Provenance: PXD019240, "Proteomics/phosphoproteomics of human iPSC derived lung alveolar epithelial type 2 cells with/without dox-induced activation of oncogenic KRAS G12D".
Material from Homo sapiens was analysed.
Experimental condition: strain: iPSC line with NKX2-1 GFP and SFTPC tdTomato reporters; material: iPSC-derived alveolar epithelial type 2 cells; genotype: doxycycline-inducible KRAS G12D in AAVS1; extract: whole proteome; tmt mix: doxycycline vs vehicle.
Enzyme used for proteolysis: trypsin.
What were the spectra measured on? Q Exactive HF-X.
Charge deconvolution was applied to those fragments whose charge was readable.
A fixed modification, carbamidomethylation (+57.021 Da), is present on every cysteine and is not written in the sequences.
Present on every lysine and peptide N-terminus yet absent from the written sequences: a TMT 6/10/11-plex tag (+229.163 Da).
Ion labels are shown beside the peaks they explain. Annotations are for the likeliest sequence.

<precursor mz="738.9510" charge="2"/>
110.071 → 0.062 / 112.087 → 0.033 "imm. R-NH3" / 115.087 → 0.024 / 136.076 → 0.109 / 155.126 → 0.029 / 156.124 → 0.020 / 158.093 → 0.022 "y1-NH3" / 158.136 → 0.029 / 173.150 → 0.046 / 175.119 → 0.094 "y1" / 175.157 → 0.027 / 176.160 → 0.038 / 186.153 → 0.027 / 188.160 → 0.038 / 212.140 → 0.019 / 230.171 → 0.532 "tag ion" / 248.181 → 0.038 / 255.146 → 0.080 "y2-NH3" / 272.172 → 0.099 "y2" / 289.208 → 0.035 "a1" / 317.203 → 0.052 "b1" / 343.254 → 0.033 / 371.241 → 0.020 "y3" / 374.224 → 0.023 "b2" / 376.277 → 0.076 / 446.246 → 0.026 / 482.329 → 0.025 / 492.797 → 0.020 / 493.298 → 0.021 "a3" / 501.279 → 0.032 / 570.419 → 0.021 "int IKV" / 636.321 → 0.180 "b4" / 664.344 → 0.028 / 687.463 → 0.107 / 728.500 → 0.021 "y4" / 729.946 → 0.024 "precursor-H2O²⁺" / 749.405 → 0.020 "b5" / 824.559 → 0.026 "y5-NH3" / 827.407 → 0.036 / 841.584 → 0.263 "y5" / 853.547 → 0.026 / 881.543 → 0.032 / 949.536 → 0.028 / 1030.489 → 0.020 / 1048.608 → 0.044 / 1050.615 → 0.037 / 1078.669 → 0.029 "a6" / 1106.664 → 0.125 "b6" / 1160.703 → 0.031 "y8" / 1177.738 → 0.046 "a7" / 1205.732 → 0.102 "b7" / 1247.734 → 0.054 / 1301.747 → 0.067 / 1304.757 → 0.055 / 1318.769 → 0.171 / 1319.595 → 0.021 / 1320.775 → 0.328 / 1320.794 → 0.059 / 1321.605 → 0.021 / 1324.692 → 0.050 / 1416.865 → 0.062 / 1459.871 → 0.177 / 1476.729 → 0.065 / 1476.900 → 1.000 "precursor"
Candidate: SGFDIKVPR
Assignment confidence: 99%
Close rivals: none
Molecular formula: C62[13C]8H115N15[15N]2O17 | Matched intensity: 57% | Protein: Cytoplasmic FMR1-interacting protein 1 (CYFIP1, Q7L576) | Taxon: Homo sapiens | Residues whose order the peaks leave open: F3-D4